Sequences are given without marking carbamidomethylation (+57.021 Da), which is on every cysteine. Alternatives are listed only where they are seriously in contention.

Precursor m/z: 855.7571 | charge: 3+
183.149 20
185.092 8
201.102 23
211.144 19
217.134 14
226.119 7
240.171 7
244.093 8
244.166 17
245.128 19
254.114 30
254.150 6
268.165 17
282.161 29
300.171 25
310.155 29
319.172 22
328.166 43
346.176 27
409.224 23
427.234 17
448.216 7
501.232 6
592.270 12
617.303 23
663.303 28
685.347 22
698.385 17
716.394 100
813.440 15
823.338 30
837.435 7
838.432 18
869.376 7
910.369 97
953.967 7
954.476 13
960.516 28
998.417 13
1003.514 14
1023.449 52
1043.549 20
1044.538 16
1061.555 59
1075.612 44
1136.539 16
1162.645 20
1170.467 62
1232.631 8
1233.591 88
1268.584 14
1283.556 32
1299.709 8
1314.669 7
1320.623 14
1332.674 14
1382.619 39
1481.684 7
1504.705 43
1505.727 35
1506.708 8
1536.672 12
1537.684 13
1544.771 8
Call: KGVSASSVPFTPSSPLLSCSQEGSR, probability 99%
Modified residues: only the fixed ones
Monoisotopic mass: 2564.2541 Da
Taxon: Mus musculus
Neutral mass: 2564.249 Da
Order not fixed by the main ion series: K1-V8, P12-S13, S20-Q21, G23-R25
Identified fragments:
319.172 → y3
448.216 → y4
663.303 → y6
823.338 → y7
910.369 → y8
1023.449 → y9
1136.539 → y10
1233.591 → y11
617.303 → y11^2
1320.623 → y12
1504.705 → y14
716.394 → b8
813.440 → b9
960.516 → b10
1061.555 → b11
1332.674 → b14
245.128 → y2-17
268.165 → b3-17
698.385 → b8-18
1043.549 → b11-18
1044.538 → b11-17
1314.669 → b14-18
183.149 → int PL-28
185.092 → int PS
211.144 → int PL
328.166 → int PFT-18
346.176 → int PFT

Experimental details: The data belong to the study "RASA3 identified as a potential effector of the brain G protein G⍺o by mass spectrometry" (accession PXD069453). The sample was obtained from Mus musculus. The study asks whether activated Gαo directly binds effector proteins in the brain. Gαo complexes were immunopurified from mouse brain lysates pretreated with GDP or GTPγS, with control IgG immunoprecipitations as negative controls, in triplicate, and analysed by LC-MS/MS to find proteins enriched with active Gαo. Experimental condition: material: whole brain lysate immunoprecipitate; treatment: control IgG IP; extract: gel plug in-gel tryptic digest. The enzyme used for digestion was trypsin. Instrument used: Q Exactive Plus.